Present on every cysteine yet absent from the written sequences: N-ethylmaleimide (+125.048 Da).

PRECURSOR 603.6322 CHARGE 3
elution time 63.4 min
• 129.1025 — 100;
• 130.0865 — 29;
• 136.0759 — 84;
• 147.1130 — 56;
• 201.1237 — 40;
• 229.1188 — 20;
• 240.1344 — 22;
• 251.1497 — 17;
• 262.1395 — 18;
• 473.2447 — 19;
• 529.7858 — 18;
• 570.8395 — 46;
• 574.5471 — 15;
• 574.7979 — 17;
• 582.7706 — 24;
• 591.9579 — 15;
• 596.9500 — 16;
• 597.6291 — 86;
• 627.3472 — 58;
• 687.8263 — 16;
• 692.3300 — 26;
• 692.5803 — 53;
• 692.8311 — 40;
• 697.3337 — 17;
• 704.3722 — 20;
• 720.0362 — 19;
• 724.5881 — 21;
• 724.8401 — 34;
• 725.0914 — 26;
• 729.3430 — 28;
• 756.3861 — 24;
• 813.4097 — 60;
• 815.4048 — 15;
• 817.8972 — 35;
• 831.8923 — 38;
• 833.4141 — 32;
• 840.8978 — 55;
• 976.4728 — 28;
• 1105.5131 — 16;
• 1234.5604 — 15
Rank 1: LRELDEGYEEKYHK [near certain, 99%]
Elemental formula: C80H121N21O27; Precursor error: +0.4 ppm; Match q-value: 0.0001; Order not shown by the fragments: L1-D5, K11-H13
Labelled peaks: y1-H2O at 129.1025, precursor-H2O^3 at 597.6291, Imm-Y at 136.0759, b7 at 813.4097, b5 at 627.3472, y1 at 147.1130, LD-CO internal at 201.1237, b13^2 at 831.8923, y6 at 833.4141, y1-NH3 at 130.0865, b8 at 976.4728, y9-H2O^2 at 582.7706, b6 at 756.3861, y5 at 704.3722, LD internal at 229.1188, b9 at 1105.5131, y6-H2O at 815.4048, b10 at 1234.5604

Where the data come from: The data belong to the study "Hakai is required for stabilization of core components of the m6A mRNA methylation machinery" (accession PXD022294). The analysed material came from Drosophila melanogaster. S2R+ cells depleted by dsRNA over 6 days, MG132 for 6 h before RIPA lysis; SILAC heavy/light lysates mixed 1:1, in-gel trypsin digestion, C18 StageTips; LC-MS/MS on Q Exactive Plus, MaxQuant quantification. Recorded for this sample: strain: S2R+; material: cells; genotype: control knockdown (lacZ dsRNA). The proteins underwent trypsin digestion. Data were collected with HCD fragmentation on Q Exactive Plus.